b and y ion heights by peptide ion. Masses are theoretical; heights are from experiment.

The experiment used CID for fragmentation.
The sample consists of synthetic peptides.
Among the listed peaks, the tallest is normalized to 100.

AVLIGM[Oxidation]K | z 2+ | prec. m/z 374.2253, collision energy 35
    mz=147.113 int=1 y1
    mz=171.113 int=33 b2
    mz=232.631 int=1 y4++
    mz=284.197 int=19 b3
    mz=289.173 int=17 y5++
    mz=294.148 int=1 y2
    mz=338.707 int=2 y6++
    mz=351.170 int=23 y3
    mz=397.281 int=8 b4
    mz=454.302 int=1 b5
    mz=464.254 int=29 y4
    mz=577.338 int=100 y5
    mz=601.338 int=1 b6
    mz=676.406 int=1 y6

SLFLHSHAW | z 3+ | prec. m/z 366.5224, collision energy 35
    mz=201.123 int=14 b2
    mz=205.097 int=2 y1
    mz=207.100 int=1 y3++
    mz=276.134 int=2 y2
    mz=299.671 int=1 b5++
    mz=319.146 int=3 y5++
    mz=343.187 int=1 b6++
    mz=348.192 int=3 b3
    mz=375.688 int=2 y6++
    mz=411.716 int=2 b7++
    mz=413.193 int=1 y3
    mz=447.235 int=3 b8++
    mz=449.222 int=100 y7++
    mz=461.276 int=1 b4
    mz=500.225 int=1 y4
    mz=505.764 int=6 y8++
    mz=598.335 int=1 b5
    mz=637.284 int=2 y5
    mz=750.368 int=1 y6

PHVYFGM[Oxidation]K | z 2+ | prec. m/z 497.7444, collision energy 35
    mz=147.113 int=2 y1
    mz=235.119 int=98 b2
    mz=249.129 int=1 b4++
    mz=294.148 int=1 y2
    mz=331.154 int=1 y5++
    mz=334.187 int=14 b3
    mz=351.170 int=6 y3
    mz=351.174 int=6 b6++
    mz=424.692 int=8 b7++
    mz=449.218 int=91 y7++
    mz=644.319 int=5 b5
    mz=661.301 int=49 y5
    mz=701.341 int=3 b6
    mz=760.370 int=100 y6
    mz=848.376 int=14 b7
    mz=897.429 int=5 y7

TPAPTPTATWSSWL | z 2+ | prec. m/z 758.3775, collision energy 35
    mz=270.145 int=5 b3
    mz=318.181 int=28 y2
    mz=367.198 int=1 b4
    mz=405.213 int=9 y3
    mz=468.245 int=54 b5
    mz=492.245 int=26 y4
    mz=565.298 int=1 b6
    mz=666.346 int=30 b7
    mz=678.325 int=77 y5
    mz=737.383 int=48 b8
    mz=779.372 int=33 y6
    mz=838.430 int=51 b9
    mz=850.409 int=17 y7
    mz=951.457 int=2 y8
    mz=1024.510 int=79 b10
    mz=1048.510 int=70 y9
    mz=1111.542 int=63 b11
    mz=1149.557 int=2 y10
    mz=1198.574 int=100 b12
    mz=1246.610 int=7 y11
    mz=1317.647 int=1 y12
    mz=1384.653 int=9 b13

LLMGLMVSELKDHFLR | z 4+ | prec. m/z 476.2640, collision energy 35
    mz=175.119 int=1 y1
    mz=191.448 int=1 y4+++
    mz=218.139 int=1 y3++
    mz=227.175 int=5 b2
    mz=272.489 int=1 y6+++
    mz=286.669 int=1 y4++
    mz=288.203 int=1 y2
    mz=310.184 int=1 y7+++
    mz=344.182 int=1 y5++
    mz=353.198 int=1 y8+++
    mz=358.216 int=1 b3
    mz=382.208 int=1 y9+++
    mz=408.230 int=1 y6++
    mz=415.231 int=1 y10+++
    mz=415.237 int=1 b4
    mz=435.271 int=1 y3
    mz=458.911 int=4 y11+++
    mz=464.772 int=2 y7++
    mz=496.606 int=1 y12+++
    mz=515.613 int=9 y13+++
    mz=528.321 int=1 b5
    mz=529.293 int=1 y8++
    mz=559.293 int=100 y14+++
    mz=572.330 int=1 y4
    mz=572.809 int=3 y9++
    mz=576.646 int=1 b15+++
    mz=596.988 int=9 y15+++
    mz=608.346 int=1 b11++
    mz=622.343 int=3 y10++
    mz=659.362 int=1 b6
    mz=665.859 int=1 b12++
    mz=687.357 int=1 y5
    mz=687.864 int=3 y11++
    mz=734.389 int=1 b13++
    mz=744.406 int=1 y12++
    mz=758.430 int=1 b7
    mz=772.916 int=5 y13++
    mz=815.452 int=1 y6
    mz=838.437 int=1 y14++
    mz=845.462 int=1 b8
    mz=864.465 int=1 b15++
    mz=894.979 int=1 y15++
    mz=928.536 int=1 y7
    mz=974.505 int=1 b9

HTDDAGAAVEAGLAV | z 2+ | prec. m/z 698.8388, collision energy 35
    mz=239.114 int=1 b2
    mz=302.207 int=1 y3
    mz=354.141 int=1 b3
    mz=359.229 int=2 y4
    mz=370.154 int=1 b8++
    mz=419.688 int=1 b9++
    mz=430.266 int=3 y5
    mz=469.168 int=2 b4
    mz=484.209 int=6 b10++
    mz=519.728 int=1 b11++
    mz=540.205 int=3 b5
    mz=548.239 int=9 b12++
    mz=559.309 int=11 y6
    mz=597.226 int=2 b6
    mz=604.781 int=57 b13++
    mz=640.299 int=100 b14++
    mz=658.377 int=5 y7
    mz=668.263 int=8 b7
    mz=729.414 int=3 y8
    mz=739.301 int=5 b8
    mz=800.451 int=1 y9
    mz=838.369 int=15 b9
    mz=857.473 int=1 y10
    mz=928.510 int=1 y11
    mz=967.412 int=8 b10
    mz=1038.449 int=5 b11
    mz=1043.537 int=1 y12
    mz=1095.470 int=6 b12
    mz=1158.564 int=1 y13
    mz=1208.554 int=6 b13
    mz=1259.611 int=1 y14
    mz=1279.591 int=1 b14

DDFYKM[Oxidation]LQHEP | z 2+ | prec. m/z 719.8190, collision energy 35
    mz=231.061 int=1 b2
    mz=245.113 int=1 y2
    mz=312.161 int=1 y5++
    mz=335.148 int=1 b5++
    mz=378.130 int=7 b3
    mz=382.172 int=3 y3
    mz=449.726 int=1 y7++
    mz=465.207 int=1 b7++
    mz=510.231 int=1 y4
    mz=529.237 int=1 b8++
    mz=531.258 int=3 y8++
    mz=541.193 int=5 b4
    mz=597.766 int=12 b9++
    mz=604.792 int=21 y9++
    mz=623.315 int=4 y5
    mz=662.287 int=100 b10++
    mz=662.306 int=100 y10++
    mz=669.288 int=2 b5
    mz=770.350 int=4 y6
    mz=816.323 int=2 b6
    mz=898.445 int=5 y7
    mz=929.407 int=4 b7
    mz=1057.466 int=8 b8
    mz=1061.508 int=2 y8
    mz=1194.525 int=6 b9
    mz=1208.577 int=1 y9
    mz=1323.567 int=1 b10
    mz=1323.604 int=1 y10

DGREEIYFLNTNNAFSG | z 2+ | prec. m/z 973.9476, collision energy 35
    mz=310.140 int=2 y3
    mz=329.157 int=1 b3
    mz=381.177 int=1 y4
    mz=458.199 int=2 b4
    mz=495.220 int=2 y5
    mz=562.275 int=1 b9++
    mz=587.242 int=15 b5
    mz=609.263 int=4 y6
    mz=619.296 int=1 b10++
    mz=669.820 int=1 b11++
    mz=700.326 int=56 b6
    mz=710.310 int=12 y7
    mz=783.863 int=4 b13++
    mz=819.381 int=57 b14++
    mz=824.353 int=39 y8
    mz=863.389 int=75 b7
    mz=887.923 int=4 y15++
    mz=892.916 int=57 b15++
    mz=916.434 int=3 y16++
    mz=936.432 int=26 b16++
    mz=937.437 int=39 y9
    mz=1010.458 int=62 b8
    mz=1084.506 int=41 y10
    mz=1123.542 int=100 b9
    mz=1237.585 int=33 b10
    mz=1247.569 int=42 y11
    mz=1338.632 int=14 b11
    mz=1360.653 int=5 y12
    mz=1452.675 int=9 b12
    mz=1489.696 int=1 y13
    mz=1566.718 int=6 b13
    mz=1618.738 int=1 y14
    mz=1637.755 int=13 b14
    mz=1774.839 int=1 y15
    mz=1784.824 int=1 b15

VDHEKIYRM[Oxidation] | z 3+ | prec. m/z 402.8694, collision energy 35
    mz=166.053 int=6 y1
    mz=215.103 int=12 b2
    mz=241.106 int=1 b4++
    mz=243.112 int=1 y3++
    mz=299.655 int=20 y4++
    mz=305.153 int=5 b5++
    mz=322.154 int=5 y2
    mz=361.695 int=22 b6++
    mz=363.702 int=8 y5++
    mz=428.223 int=6 y6++
    mz=443.227 int=1 b7++
    mz=481.204 int=6 b4
    mz=485.218 int=40 y3
    mz=496.753 int=80 y7++
    mz=521.277 int=29 b8++
    mz=554.266 int=100 y8++
    mz=598.302 int=10 y4
    mz=609.299 int=11 b5
    mz=722.383 int=1 b6
    mz=726.397 int=2 y5
    mz=855.439 int=1 y6

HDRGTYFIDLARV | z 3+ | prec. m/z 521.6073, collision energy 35
    mz=173.116 int=2 y3++
    mz=205.101 int=2 b3++
    mz=253.093 int=2 b2
    mz=274.187 int=3 y2
    mz=284.135 int=3 b5++
    mz=287.171 int=1 y5++
    mz=343.713 int=5 y6++
    mz=345.224 int=17 y3
    mz=365.667 int=14 b6++
    mz=409.194 int=5 b3
    mz=417.248 int=4 y7++
    mz=439.201 int=71 b7++
    mz=458.309 int=43 y4
    mz=466.216 int=5 b4
    mz=495.743 int=72 b8++
    mz=498.779 int=13 y8++
    mz=549.303 int=1 y9++
    mz=553.257 int=62 b9++
    mz=567.263 int=3 b5
    mz=573.336 int=100 y5
    mz=577.814 int=1 y10++
    mz=609.799 int=12 b10++
    mz=645.317 int=7 b11++
    mz=655.864 int=7 y11++
    mz=686.420 int=43 y6
    mz=713.378 int=21 y12++
    mz=723.368 int=13 b12++
    mz=730.327 int=25 b6
    mz=833.488 int=7 y7
    mz=877.395 int=21 b7
    mz=990.479 int=2 b8
    mz=996.551 int=1 y8
    mz=1097.599 int=1 y9
    mz=1105.506 int=1 b9
    mz=1310.722 int=1 y11